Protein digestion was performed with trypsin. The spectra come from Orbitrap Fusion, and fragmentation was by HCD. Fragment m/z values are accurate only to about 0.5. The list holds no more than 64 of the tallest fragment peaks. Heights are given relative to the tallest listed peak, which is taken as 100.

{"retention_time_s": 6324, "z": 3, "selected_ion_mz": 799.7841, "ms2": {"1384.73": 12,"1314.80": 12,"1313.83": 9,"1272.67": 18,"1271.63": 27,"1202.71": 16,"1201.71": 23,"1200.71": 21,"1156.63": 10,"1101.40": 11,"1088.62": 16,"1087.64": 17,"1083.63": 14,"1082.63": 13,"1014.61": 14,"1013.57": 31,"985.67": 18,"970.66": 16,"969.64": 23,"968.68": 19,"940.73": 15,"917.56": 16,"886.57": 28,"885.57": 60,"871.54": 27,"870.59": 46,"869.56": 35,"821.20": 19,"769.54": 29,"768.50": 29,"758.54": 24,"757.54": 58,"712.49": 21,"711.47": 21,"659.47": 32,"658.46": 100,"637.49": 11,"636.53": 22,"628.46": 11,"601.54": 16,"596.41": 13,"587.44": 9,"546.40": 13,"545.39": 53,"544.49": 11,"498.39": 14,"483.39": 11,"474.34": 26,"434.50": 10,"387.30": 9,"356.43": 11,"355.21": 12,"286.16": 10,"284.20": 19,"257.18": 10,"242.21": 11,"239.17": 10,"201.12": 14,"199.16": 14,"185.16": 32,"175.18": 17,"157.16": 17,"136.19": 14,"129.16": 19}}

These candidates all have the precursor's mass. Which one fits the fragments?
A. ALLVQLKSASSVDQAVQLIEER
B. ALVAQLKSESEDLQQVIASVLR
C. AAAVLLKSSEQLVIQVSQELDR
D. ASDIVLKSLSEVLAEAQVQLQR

B

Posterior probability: 99%
Interpreted peaks: y1 (175.18) | y3 (387.30) | y4 (474.34) | y5 (545.39) | y6 (658.46) | y7 (757.54) | y8 (885.57) | y9 (1013.57) | y16+++ (601.54) | b2 (185.16) | b3 (284.20) | b4 (355.21) | b5 (483.39) | b6 (596.41) | b11 (1156.63) | b12 (1271.63) | b12++ (636.53) | b13 (1384.73) | b15++ (821.20) | b16++ (870.59) | a2 or y1-H2O (157.16) | y5 13C (546.40) | y6 13C (659.47) | y7 13C (758.54) | y8 13C (886.57) | y9 13C (1014.61) | b12 13C (1272.67)